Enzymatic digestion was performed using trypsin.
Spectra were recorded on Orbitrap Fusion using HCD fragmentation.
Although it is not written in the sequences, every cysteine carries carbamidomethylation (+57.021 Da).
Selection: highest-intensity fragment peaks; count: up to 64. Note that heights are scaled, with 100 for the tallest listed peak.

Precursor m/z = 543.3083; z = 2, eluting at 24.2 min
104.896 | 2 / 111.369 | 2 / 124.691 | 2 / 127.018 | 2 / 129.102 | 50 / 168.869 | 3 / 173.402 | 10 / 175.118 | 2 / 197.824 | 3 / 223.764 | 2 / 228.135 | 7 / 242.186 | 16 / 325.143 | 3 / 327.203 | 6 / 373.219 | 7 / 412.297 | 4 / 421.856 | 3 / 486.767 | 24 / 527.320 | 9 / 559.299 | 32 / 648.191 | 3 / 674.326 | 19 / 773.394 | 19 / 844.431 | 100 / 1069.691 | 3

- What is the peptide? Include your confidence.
  LKAVDWPTR
How sure: 99%

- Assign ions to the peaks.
  y1 = 175.12 | y3 = 373.22 | y4 = 559.30 | y5 = 674.33 | y6 = 773.39 | y7 = 844.43 | y8(2+) = 486.77 | b2 = 242.19 | b5 = 527.32

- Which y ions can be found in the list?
  y1, y3, y4, y5, y6, y7 and y8.